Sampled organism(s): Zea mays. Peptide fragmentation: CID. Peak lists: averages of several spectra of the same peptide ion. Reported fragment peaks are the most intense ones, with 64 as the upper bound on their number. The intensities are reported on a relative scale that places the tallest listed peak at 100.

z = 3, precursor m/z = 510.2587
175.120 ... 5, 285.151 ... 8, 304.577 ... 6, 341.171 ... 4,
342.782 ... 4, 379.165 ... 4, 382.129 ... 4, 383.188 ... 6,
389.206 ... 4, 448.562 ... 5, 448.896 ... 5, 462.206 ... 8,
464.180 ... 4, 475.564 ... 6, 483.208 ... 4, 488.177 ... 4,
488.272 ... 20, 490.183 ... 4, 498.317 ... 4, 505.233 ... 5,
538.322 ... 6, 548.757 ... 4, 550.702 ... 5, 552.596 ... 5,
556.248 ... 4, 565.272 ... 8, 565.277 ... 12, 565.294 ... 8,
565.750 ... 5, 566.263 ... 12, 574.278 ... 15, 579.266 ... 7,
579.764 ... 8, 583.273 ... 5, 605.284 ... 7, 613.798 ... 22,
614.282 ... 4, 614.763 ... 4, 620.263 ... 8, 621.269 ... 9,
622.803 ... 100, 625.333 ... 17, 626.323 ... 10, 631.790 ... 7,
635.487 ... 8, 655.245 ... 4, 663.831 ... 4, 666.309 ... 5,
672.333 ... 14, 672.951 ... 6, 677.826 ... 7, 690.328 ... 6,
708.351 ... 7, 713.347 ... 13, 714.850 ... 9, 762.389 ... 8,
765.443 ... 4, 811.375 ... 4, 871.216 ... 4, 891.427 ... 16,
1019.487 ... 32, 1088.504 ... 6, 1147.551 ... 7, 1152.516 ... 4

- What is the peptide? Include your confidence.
  - NAVPQQEHHVVDR (almost certain)

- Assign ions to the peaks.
  175.120 -> y_1; 389.206 -> y_3; 488.272 -> y_4; 625.333 -> y_5; 762.389 -> y_6; 891.427 -> y_7; 1019.487 -> y_8; 1147.551 -> y_9; 574.278 -> y_9^2+; 622.803 -> y_10^2+; 672.333 -> y_11^2+; 448.562 -> y_11^3+; 285.151 -> b_3; 677.826 -> b_12^2+; 565.277 -> y_9-18^2+; 565.750 -> y_9-17^2+; 613.798 -> y_10-18^2+; 614.282 -> y_10-17^2+; 663.831 -> y_11-17^2+; 483.208 -> internal PQQE; 620.263 -> internal PQQEH; 448.896 -> y_11^3+ M+1